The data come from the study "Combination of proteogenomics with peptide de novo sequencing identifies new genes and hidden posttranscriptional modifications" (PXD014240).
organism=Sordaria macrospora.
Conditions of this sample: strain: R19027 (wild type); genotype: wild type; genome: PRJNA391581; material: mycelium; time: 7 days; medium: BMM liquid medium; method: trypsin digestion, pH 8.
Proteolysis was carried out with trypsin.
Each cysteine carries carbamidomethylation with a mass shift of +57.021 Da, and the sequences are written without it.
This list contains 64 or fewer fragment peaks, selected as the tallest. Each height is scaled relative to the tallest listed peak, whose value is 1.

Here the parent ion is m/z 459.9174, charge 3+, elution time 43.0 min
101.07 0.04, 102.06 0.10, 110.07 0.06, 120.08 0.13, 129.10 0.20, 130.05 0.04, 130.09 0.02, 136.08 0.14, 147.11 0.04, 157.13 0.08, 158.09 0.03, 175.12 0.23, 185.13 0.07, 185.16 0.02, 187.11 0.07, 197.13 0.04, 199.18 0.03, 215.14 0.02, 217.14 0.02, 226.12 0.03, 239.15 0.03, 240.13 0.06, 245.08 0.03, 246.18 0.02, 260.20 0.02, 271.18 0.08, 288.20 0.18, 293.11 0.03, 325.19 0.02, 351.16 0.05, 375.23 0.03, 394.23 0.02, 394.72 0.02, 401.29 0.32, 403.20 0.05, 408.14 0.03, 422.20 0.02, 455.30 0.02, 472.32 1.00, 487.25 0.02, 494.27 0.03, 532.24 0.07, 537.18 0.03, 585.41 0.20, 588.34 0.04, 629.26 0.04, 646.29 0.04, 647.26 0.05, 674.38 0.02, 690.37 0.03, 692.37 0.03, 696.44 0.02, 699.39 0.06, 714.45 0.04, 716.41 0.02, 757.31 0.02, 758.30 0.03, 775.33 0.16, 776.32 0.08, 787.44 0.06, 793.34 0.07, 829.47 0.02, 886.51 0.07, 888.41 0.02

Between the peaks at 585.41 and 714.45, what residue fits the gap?
Spacing 129.04 -> glutamate (E), residue mass 129.04.

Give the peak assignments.
ion	m/z
a_1	101.07
immonium E	102.06
b_2-18^2	120.08
immonium Y	136.08
IA-28 internal	157.13
y_1-17	158.09
y_1	175.12
IA internal	185.13
b_2-18	239.15
b_2-17	240.13
ED internal	245.08
y_2-17	271.18
y_2	288.20
YE internal	293.11
y_3	401.29
b_3-17	403.20
YED internal	408.14
y_4-17	455.30
y_4	472.32
b_4-17	532.24
YEDE internal	537.18
y_5	585.41
b_5-18	646.29
b_5-17	647.26
y_6-18	696.44
y_6	714.45
b_6-18	775.33
b_6-17	776.32
b_6	793.34
y_7	829.47
b_7-18	888.41

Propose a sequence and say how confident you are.
QKYEDEIALLR
Estimated confidence: 99%

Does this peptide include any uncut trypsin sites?
Uncut after K2; total 1.

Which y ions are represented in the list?
y1, y2, y3, y4, y5, y6 and y7.